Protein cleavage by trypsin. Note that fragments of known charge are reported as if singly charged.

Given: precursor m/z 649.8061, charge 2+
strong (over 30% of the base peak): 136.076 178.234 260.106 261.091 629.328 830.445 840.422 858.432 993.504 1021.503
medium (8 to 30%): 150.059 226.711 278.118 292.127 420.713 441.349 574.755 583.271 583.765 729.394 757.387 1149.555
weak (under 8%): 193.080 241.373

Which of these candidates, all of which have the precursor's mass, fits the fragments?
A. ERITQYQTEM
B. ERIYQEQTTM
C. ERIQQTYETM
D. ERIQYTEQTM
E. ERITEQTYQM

E fits best.

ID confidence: confident
Ions assigned: {"858.432": "b7", "136.076": "Imm-Y", "1021.503": "b8", "993.504": "a8", "840.422": "b7-18", "260.106": "y2-18", "629.328": "b5", "261.091": "y2-17", "420.713": "b7-18^2+", "757.387": "b6", "150.059": "y1", "1149.555": "b9", "278.118": "y2", "729.394": "a6"}